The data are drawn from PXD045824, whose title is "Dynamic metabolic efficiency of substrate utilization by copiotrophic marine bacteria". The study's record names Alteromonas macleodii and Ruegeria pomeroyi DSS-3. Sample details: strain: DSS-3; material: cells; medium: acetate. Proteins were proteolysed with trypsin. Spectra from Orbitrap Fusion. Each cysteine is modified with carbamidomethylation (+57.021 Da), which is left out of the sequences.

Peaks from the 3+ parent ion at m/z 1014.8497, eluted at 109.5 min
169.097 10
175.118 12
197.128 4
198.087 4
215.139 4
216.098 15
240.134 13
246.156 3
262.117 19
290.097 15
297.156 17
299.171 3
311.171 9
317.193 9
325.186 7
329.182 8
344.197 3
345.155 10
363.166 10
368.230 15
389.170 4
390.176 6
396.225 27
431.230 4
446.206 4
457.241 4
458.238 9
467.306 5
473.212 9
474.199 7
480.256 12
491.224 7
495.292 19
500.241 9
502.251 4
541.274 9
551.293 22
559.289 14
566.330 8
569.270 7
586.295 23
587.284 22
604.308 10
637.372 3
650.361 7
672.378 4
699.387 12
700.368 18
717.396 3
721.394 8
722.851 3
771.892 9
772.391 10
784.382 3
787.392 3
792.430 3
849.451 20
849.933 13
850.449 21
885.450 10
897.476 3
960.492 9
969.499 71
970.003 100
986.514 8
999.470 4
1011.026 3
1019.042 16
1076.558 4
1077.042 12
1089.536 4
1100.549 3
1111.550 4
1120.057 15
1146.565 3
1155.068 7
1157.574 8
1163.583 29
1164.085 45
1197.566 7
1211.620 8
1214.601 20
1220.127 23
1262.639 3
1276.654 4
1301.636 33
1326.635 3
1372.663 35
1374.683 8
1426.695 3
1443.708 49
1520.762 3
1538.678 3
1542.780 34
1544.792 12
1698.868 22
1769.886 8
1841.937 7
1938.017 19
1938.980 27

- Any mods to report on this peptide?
  Modifications to report: none.

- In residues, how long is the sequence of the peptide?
  A total of 33 residues.

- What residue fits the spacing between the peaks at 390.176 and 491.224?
  The gap amounts to 101.048; the matching residue is threonine (T) at residue mass 101.048.

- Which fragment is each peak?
  175.118 -> y1, 246.156 -> y2, 317.193 -> y3, 480.256 -> y4, 551.293 -> y5, 650.361 -> y6, 721.394 -> y7, 792.430 -> y8, 849.451 -> y9, 986.514 -> y10, 1100.549 -> y11, 1157.574 -> y12, 1214.601 -> y13, 1301.636 -> y14, 1372.663 -> y15, 1443.708 -> y16, 1542.780 -> y17, 771.892 -> y17 2+, 1698.868 -> y19, 849.933 -> y19 2+, 1769.886 -> y20, 885.450 -> y20 2+, 1938.017 -> y22, 969.499 -> y22 2+, 1019.042 -> y23 2+, 1076.558 -> y24 2+, 1120.057 -> y25 2+, 1163.583 -> y26 2+, 1220.127 -> y27 2+, 1276.654 -> y28 2+, 390.176 -> b4, 491.224 -> b5, 604.308 -> b6, 717.396 -> b7, 1197.566 -> y13-NH3, 1426.695 -> y16-NH3, 960.492 -> y22-H2O 2+, 1111.550 -> y25-NH3 2+, 1155.068 -> y26-NH3 2+, 1211.620 -> y27-NH3 2+, 473.212 -> b5-H2O, 474.199 -> b5-NH3, 586.295 -> b6-H2O, 587.284 -> b6-NH3, 699.387 -> b7-H2O, 700.368 -> b7-NH3, 787.392 -> b8-NH3, 169.097 -> int. PA, 197.128 -> int. VP, 198.087 -> int. NT-H2O, 215.139 -> int. TL, 216.098 -> int. NT, 240.134 -> int. PAA, 262.117 -> int. FN, 290.097 -> int. SSD, 297.156 -> int. PAAG, 299.171 -> int. AAGV, 311.171 -> int. NTL-H2O, 329.182 -> int. NTL, 345.155 -> int. FNT-H2O, 363.166 -> int. FNT, 396.225 -> int. PAAGV, 495.292 -> int. PAAGVV, 772.391 -> y17 2+ isotope, 850.449 -> y9 isotope, 970.003 -> y22 2+ isotope, 1164.085 -> y26 2+ isotope

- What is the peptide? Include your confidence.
  GAFNTLLSSDVPAAGVVAASGGNHGAAVAYAAR
Est. probability: 99%

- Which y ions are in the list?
  y1, y2, y3, y4, y5, y6, y7, y8, y9, y10, y11, y12, y13, y14, y15, y16, y17, y19, y20, y22, y23, y24, y25, y26, y27 and y28.

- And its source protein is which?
  Pyridoxal-phosphate dependent enzyme family protein (SPO3341, Q5LN71, Ruegeria pomeroyi), residues 52 to 84.